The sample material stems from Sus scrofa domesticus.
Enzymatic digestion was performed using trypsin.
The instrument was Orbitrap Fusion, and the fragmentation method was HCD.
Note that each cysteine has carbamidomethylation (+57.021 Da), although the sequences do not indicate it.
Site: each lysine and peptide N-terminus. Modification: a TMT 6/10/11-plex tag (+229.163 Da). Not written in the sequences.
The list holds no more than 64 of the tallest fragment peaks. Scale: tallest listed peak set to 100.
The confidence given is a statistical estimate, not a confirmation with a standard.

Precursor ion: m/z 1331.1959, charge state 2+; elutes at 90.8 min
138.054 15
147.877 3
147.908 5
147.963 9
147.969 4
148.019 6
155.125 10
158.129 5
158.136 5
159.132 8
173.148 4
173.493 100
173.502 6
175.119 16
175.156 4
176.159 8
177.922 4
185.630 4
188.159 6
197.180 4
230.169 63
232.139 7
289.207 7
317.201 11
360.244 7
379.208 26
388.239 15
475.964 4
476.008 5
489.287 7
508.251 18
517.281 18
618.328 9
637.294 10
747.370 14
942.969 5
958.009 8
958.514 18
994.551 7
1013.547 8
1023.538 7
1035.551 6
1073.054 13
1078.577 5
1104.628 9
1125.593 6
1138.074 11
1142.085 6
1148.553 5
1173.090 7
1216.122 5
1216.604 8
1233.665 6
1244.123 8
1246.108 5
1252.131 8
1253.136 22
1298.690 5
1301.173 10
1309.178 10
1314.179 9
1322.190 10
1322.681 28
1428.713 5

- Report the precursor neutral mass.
  2660.377 Da, where the mass equals 2 times (m/z − 1.00728).

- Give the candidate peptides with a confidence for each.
  * SAETEKEMATMKEEFGR (0.99)

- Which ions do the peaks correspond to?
  175.119 [y1]; 230.169 [intact tag]; 232.139 [y2]; 289.207 [a1]; 317.201 [b1]; 360.244 [a2]; 379.208 [y3]; 388.239 [b2]; 489.287 [a3]; 508.251 [y4]; 517.281 [b3]; 618.328 [b4]; 637.294 [y5]; 747.370 [b5]; 958.009 [y12++]; 958.514 [y12++ isotope]; 994.551 [y6]; 1073.054 [y14++]; 1104.628 [b6]; 1125.593 [y7]; 1142.085 [b14++]; 1173.090 [y16++]; 1233.665 [b7]; 1322.190 [precursor-H2O++]; 1322.681 [precursor-NH3++]; 1428.713 [y10]

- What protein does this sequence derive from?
  Myosin-7 (MYH7, P79293), residues 842 to 858 (other genes whose proteins hold it: 22).

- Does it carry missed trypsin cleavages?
  2 left uncut: after K6 and K12.

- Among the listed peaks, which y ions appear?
  y1, y2, y3, y4, y5, y6, y7, y10, y12, y14 and y16.

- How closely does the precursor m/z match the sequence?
  The expected m/z is 1331.1952, making the error +0.5 ppm.